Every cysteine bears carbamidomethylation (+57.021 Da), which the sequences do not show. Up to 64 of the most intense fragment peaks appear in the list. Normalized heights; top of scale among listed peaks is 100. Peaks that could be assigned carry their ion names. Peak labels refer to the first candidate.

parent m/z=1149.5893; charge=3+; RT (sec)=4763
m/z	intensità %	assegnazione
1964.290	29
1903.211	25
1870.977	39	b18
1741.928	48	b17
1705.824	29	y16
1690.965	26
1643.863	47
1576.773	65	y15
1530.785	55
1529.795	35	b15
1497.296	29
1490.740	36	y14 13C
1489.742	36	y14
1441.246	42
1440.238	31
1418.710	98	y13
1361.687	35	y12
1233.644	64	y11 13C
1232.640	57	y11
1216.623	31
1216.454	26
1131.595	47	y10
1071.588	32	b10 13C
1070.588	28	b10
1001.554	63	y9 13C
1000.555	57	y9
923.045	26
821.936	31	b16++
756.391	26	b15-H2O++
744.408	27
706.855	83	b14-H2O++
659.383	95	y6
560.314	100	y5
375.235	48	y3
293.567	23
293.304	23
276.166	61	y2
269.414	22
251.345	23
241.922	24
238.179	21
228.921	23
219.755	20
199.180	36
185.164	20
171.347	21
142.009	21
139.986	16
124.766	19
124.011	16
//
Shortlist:
1. ALIEDSVSRVDTGSVLVESAGETMNNIVNAVTR	0.90
Mods: none | Molecular formula: C143H244N42O54S | Theoretical neutral mass: 3445.7359 Da | Mass error: +3.0 ppm | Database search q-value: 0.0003 | From protein: Methyl-accepting chemotaxis protein II (tar, P07017) | Position in protein: 417-449 | Species: Escherichia coli | Neutral mass: 3445.746 Da | Order taken from the database: A1-V10, D11-V15, N25-I27, N29-A30, T32-R33

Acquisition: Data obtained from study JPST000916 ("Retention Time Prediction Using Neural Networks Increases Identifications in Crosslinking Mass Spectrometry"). Source organism: Escherichia coli. Experimental condition: material: Fanconi anaemia monoubiquitin ligase complex; extract: SCX fractionation; fraction: SCX 25 to 28. Protease for the digest: trypsin. The mass spectrometer was Q Exactive.